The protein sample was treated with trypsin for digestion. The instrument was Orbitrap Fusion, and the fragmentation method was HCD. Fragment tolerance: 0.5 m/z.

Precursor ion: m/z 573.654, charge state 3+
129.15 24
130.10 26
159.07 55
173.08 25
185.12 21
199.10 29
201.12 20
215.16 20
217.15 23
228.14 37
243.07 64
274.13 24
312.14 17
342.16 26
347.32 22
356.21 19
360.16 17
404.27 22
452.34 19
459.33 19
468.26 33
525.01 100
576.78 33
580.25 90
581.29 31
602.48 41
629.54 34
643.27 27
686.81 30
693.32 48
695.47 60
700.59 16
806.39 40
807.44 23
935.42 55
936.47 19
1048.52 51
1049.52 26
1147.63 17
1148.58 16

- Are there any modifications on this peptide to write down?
  None.

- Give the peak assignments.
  [(360.16, "y3 +KGR"), (580.25, "y5 +GY"), (693.32, "y6 +L"), (347.32, "y6^2"), (806.39, "y7 +L"), (935.42, "y8 +E"), (468.26, "y8^2"), (1048.52, "y9 +I"), (525.01, "y9^2"), (1147.63, "y10 +V"), (695.47, "y12^2 +NQ"), (217.15, "b2 +ES"), (342.16, "y3-H2O"), (459.33, "y8-H2O^2"), (312.14, "b3-H2O"), (643.27, "a6"), (686.81, "y12-NH3^2 or y12-H2O^2"), (581.29, "y5 M+1"), (807.44, "y7 M+1"), (936.47, "y8 M+1"), (1049.52, "y9 M+1")]

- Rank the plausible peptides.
  ESINQVIELLGYKGR
Match confidence: 99%

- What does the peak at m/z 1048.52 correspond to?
  m/z 1048.52 is identified as y9, representing the last 9 residues (IELLGYKGR), charge 1+.